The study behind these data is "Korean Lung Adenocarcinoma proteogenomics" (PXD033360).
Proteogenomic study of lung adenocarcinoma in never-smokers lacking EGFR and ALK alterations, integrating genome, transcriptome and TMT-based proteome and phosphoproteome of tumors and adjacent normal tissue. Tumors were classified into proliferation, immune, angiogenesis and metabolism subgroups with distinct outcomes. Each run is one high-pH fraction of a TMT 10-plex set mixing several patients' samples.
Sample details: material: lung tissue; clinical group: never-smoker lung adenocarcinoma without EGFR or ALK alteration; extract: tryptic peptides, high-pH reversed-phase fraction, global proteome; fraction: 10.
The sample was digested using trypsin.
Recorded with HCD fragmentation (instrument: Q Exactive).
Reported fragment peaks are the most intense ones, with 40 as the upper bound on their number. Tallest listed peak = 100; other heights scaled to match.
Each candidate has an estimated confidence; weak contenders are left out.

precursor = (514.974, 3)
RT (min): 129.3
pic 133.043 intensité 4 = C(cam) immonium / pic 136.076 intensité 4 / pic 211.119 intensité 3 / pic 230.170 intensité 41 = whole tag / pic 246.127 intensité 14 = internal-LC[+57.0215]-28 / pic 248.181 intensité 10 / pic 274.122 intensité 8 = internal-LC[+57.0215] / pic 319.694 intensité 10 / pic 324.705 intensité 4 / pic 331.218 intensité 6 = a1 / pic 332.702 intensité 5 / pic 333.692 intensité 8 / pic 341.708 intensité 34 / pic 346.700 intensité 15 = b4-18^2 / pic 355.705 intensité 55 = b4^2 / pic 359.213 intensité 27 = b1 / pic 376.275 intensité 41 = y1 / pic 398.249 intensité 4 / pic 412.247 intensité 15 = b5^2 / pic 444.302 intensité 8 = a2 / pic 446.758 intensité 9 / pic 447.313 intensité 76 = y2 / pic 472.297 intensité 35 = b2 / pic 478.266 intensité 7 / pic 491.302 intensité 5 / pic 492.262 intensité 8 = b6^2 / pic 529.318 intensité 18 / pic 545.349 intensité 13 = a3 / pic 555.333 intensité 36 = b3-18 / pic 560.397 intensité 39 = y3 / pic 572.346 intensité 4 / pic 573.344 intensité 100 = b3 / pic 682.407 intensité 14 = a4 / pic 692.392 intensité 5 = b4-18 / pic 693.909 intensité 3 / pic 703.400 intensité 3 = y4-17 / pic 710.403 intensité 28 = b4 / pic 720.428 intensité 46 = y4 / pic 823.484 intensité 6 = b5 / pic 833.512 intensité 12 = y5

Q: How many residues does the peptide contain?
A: Residues: 9.

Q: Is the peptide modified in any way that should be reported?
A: Yes. Modification(s): a TMT 6/10/11-plex tag on the N-terminus, carbamidomethylation on C6 and a TMT 6/10/11-plex tag on K9.

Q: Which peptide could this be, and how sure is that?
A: [+229.1629]-ELTHLC[+57.0215]LAK[+229.1629], probability 99%

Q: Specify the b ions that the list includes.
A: b1, b2, b3, b4, b5 and b6.

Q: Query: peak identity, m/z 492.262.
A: At m/z 492.262: b6^2, corresponding to the first 6 residues (ELTHLC), charge 2+.

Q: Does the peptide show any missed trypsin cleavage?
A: There are none.